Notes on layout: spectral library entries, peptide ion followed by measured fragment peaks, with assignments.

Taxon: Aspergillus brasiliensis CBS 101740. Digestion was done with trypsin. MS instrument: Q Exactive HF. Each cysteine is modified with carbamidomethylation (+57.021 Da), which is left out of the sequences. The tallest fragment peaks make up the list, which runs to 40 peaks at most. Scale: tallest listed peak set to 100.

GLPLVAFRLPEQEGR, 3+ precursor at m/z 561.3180
- mz:120.080 int:16 "imm(F)"
- mz:124.327 int:7
- mz:129.102 int:10
- mz:136.075 int:19
- mz:143.118 int:38 "a2"
- mz:146.063 int:9
- mz:147.113 int:11
- mz:158.855 int:7
- mz:173.128 int:8
- mz:174.058 int:13
- mz:175.119 int:12 "y1"
- mz:183.149 int:47 "int LP-CO"
- mz:211.144 int:26 "int LP"
- mz:214.188 int:9
- mz:232.140 int:9 "y2"
- mz:303.428 int:7
- mz:358.105 int:8
- mz:566.288 int:7
- mz:601.817 int:37 "y10 2+"
- mz:633.353 int:12
- mz:651.349 int:100 "y11 2+"
- mz:707.896 int:48 "y12 2+"
- mz:715.336 int:14 "y6"
- mz:756.419 int:37 "y13 2+"
- mz:756.917 int:41 "y13 2+ iso1"
- mz:969.015 int:7
- mz:1060.575 int:9
Confidence: confident

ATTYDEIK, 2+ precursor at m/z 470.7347
- mz:70.066 int:24
- mz:72.082 int:15
- mz:74.061 int:29 "imm(T)"
- mz:84.045 int:20 "imm(E-H2O)"
- mz:84.081 int:42 "imm(K-NH3)"
- mz:86.097 int:100 "imm(L/I)"
- mz:96.111 int:13
- mz:100.076 int:35
- mz:107.743 int:15
- mz:107.751 int:14
- mz:110.071 int:85
- mz:129.102 int:55 "y1-H2O"
- mz:130.086 int:36 "y1-NH3"
- mz:136.076 int:22 "imm(Y)"
- mz:145.097 int:68 "a2"
- mz:147.113 int:77 "y1"
- mz:173.092 int:35 "b2"
- mz:173.128 int:15
- mz:185.091 int:14
- mz:237.123 int:15
- mz:245.077 int:16
- mz:248.159 int:27
- mz:260.196 int:35 "y2"
- mz:299.904 int:28
- mz:302.619 int:26
- mz:306.792 int:15
- mz:371.233 int:12 "y3-H2O"
- mz:375.885 int:17
- mz:393.893 int:22
- mz:403.162 int:15
- mz:413.228 int:23
- mz:417.203 int:35
- mz:461.774 int:15
- mz:467.223 int:31
- mz:504.268 int:19 "y4"
- mz:509.187 int:25 "int TYDE"
- mz:580.305 int:23
- mz:667.327 int:17 "y5"
- mz:768.367 int:26 "y6"
- mz:825.446 int:19
Confidence: confident